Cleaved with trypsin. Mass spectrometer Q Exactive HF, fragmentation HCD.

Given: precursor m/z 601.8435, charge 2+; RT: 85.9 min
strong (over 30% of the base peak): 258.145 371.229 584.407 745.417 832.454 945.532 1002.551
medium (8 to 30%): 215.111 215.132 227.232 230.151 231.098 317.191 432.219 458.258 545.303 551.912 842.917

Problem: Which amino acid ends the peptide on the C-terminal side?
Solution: Arginine, written R.

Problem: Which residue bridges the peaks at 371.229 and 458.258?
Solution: The gap amounts to 87.029; the matching residue is serine (S) at residue mass 87.032.

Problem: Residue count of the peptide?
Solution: 11 residues long.

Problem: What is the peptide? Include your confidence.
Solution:
1. K[Lactyl]GLSSILDAAR (fairly confident, 90%)

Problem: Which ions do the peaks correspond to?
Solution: 832.45: y8; 258.15: b2; 1002.55: y10; 371.23: b3; 945.53: y9; 745.42: y7; 545.30: b5; 317.19: y3; 432.22: y4; 230.15: a2; 458.26: b4

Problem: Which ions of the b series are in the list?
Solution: b2, b3, b4 and b5.

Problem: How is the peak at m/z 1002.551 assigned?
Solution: m/z 1002.551 corresponds to y10, i.e. the last 10 residues (GLSSILDAAR), charge 1+.

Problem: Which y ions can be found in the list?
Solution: y3, y4, y7, y8, y9 and y10.